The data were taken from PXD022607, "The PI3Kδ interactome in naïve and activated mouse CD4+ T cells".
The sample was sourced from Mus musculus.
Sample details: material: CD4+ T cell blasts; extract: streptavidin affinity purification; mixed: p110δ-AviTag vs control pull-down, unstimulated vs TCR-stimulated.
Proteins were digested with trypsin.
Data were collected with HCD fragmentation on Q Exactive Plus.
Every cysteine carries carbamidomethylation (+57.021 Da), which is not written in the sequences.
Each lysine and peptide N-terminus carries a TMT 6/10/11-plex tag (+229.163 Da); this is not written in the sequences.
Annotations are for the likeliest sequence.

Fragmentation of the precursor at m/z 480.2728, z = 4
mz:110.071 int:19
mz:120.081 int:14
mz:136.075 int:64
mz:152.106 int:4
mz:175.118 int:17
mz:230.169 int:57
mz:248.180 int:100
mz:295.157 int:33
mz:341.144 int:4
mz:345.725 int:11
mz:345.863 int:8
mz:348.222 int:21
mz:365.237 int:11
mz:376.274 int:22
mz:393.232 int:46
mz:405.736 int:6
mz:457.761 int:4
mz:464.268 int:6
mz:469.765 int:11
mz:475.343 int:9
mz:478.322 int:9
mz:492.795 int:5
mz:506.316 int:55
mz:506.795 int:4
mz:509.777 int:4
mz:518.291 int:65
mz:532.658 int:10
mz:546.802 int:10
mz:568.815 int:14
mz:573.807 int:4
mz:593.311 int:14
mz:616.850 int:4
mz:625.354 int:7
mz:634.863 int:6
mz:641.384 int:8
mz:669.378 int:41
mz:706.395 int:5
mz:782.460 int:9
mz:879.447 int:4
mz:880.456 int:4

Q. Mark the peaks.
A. 518.291 [y6^2], 136.075 [imm. Y], 230.169 [intact tag], 506.316 [b2], 393.232 [b1], 669.378 [b3], 348.222 [y3^2], 175.118 [y1], 568.815 [y7^2], 469.765 [y5^2], 365.237 [a1], 782.460 [b4], 478.322 [a2], 345.863 [y6^3], 641.384 [a3], 625.354 [y8^2], 405.736 [y4^2], 509.777 [y6-NH3^2], 341.144 [int. PQD]

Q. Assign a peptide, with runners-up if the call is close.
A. YLYLTPQDYKR
Probability correct: 99%

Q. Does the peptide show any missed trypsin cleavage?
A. 1, C-terminal to K10.

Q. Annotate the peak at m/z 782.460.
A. Ion: b4. m/z: 782.460. Corresponds to the first 4 residues (YLYL), charge 1+.

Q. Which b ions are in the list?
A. b1, b2, b3 and b4.